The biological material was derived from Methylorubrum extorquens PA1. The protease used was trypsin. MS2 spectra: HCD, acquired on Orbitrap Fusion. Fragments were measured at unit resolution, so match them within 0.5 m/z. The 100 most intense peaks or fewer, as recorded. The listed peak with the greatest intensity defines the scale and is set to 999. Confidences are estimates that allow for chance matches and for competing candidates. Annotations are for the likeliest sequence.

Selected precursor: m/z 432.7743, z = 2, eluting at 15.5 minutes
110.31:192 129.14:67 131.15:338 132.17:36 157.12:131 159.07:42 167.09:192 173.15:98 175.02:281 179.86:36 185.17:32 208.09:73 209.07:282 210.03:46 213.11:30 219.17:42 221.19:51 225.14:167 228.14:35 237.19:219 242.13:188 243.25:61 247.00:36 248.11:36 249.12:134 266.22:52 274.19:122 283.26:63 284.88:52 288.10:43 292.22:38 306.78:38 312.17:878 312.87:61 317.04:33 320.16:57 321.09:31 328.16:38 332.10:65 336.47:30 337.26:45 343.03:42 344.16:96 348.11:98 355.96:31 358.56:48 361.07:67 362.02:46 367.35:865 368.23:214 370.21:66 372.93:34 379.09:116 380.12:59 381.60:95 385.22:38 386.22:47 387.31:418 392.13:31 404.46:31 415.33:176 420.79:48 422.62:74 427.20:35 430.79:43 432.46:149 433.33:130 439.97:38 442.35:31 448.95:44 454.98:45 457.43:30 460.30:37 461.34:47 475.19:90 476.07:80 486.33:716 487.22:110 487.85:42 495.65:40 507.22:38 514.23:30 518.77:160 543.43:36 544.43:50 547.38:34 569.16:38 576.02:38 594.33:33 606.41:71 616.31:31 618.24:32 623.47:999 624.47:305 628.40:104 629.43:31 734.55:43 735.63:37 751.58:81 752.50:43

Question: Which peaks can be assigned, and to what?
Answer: 175.02 [y1] | 274.19 [y2] | 387.31 [y3] | 486.33 [y4] | 623.47 [y5] | 312.17 [y5²⁺] | 751.58 [y6] | 242.13 [b2] | 379.09 [b3] | 157.12 [y1-H2O] | 225.14 [b2-NH3] | 460.30 [b4-H2O] | 110.31 [immonium H] | 487.22 [y4+i] | 624.47 [y5+i] | 752.50 [y6+i]

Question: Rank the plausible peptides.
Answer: IQHVLVR (0.99)

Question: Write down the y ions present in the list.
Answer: y1, y2, y3, y4, y5 and y6.

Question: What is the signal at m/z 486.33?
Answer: The peak at m/z 486.33 is y4: the last 4 residues (VLVR), charge 1+.

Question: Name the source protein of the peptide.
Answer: Acetolactate synthase (ilvI, A0A2N9AI85), residues 49 to 55 (not unique: other genes encoding it, 2).